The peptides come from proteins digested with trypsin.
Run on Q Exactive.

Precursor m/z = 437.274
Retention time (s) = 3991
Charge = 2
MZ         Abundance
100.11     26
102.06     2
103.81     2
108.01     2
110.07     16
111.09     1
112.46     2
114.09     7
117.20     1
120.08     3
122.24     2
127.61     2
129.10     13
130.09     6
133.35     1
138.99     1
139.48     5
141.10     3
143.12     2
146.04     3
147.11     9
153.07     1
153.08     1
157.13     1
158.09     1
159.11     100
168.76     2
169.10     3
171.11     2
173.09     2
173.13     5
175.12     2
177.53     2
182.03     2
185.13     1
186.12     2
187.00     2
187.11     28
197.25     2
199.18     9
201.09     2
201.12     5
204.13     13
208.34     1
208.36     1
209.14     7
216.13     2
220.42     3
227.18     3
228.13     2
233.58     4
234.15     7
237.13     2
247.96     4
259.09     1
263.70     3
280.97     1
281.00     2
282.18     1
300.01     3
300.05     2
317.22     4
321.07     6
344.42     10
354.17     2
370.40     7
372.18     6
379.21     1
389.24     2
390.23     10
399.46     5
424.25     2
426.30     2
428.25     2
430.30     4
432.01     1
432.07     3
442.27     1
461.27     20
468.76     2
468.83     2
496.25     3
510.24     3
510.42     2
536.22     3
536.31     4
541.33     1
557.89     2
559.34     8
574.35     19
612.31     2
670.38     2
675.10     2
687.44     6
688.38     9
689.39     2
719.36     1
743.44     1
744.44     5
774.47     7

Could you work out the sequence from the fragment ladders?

Neutral mass 872.533 Da (precursor m/z 437.274, 2+).

The y ladder begins at 19.018 (water plus a proton) and is read from the C-terminus:
y1 147.11: +128.09 = K
y2 234.15: +87.04 = S
y4 390.23: +156.08 = possibly G + V
y5 461.27: +71.04 = A
y6 574.35: +113.08 = L/I
y7 687.44: +113.09 = L/I
y8 774.47: +87.03 = S
Spacing between the final y ion and MH+: 99.07 = V

Stepping through the b ions from the N-terminus, beginning from a proton (1.007):
b2 187.11: +186.10 = possibly S + V
b 541.33: +354.22 = an unread stretch
End of the b ladder to MH+ - H2O: 314.20 = an unread stretch

From b 541.33, y 390.23 and the neutral mass: 57.01 = G
From b 541.33, y 234.15 and the neutral mass: 99.07 = V

The matching peptide is VSLIAGVSK; 872.533 Da is its calculated mass. The ladders do not distinguish L from I.

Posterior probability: 99%
Fragment annotation:
129.10: y1-H2O
130.09: y1-NH3
147.11: y1
157.13: int(IA-CO)
159.11: a2
169.10: b2-H2O
173.13: int(SL-CO)
185.13: int(IA)
187.11: b2
199.18: int(LI-CO)
201.12: int(SL)
216.13: y2-H2O
227.18: int(LI)
228.13: int(AGV)
234.15: y2
282.18: b3-H2O
390.23: y4
461.27: y5
541.33: b6
574.35: y6
687.44: y7
774.47: y8